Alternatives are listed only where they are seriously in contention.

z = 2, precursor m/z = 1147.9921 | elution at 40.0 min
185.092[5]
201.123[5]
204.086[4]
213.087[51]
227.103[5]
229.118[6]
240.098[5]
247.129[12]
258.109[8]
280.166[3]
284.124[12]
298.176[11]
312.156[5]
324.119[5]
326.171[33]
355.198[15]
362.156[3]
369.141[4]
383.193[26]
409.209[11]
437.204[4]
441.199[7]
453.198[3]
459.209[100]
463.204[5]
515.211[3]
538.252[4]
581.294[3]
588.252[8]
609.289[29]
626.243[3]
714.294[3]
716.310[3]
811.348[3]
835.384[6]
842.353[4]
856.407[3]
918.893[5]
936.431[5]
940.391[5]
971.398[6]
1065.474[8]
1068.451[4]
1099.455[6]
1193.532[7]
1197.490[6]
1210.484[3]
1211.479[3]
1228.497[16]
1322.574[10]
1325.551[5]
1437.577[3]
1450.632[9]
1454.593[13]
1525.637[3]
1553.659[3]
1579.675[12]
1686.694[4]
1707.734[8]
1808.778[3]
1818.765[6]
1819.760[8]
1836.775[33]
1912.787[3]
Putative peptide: APDVPEPETEQEQEQEPDID
Confidence in the match: 99%
Mass error: -0.6 ppm; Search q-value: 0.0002; Protein match: Protein disulfide-isomerase (LOC112275022, A0A2K1IN50); Residues: 517-536; Observed mass: 2293.970 Da; Order not shown by the fragments: A1-D3, P5-E6, P7-E8, I19-D20
Identified fragments: 247.129 y(2) | 362.156 y(3) | 459.209 y(4) | 588.252 y(5) | 716.310 y(6) | 1686.694 y(14) | 1912.787 y(16) | 284.124 b(3) | 383.193 b(4) | 609.289 b(6) | 835.384 b(8) | 936.431 b(9) | 1065.474 b(10) | 1193.532 b(11) | 1322.574 b(12) | 1450.632 b(13) | 1579.675 b(14) | 1707.734 b(15) | 1836.775 b(16) | 229.118 y(2)-18 | 441.199 y(4)-18 | 1818.765 b(16)-18 | 1819.760 b(16)-17 | 355.198 a(4) | 581.294 a(6) | 1808.778 a(16) | 185.092 PD-28 internal | 213.087 PD internal | 227.103 PE internal | 240.098 EQ-18 internal | 258.109 EQ internal | 312.156 PDV internal | 326.171 VPE internal | 409.209 PDVP internal | 453.198 PEPE internal | 515.211 EQEQ internal | 538.252 PDVPE internal | 714.294 PETEQE internal

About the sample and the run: Organism(s): Physcomitrium patens. No enzymatic digestion preceded the measurement of these peptides. Spectra from Q Exactive HF, fragmentation method HCD.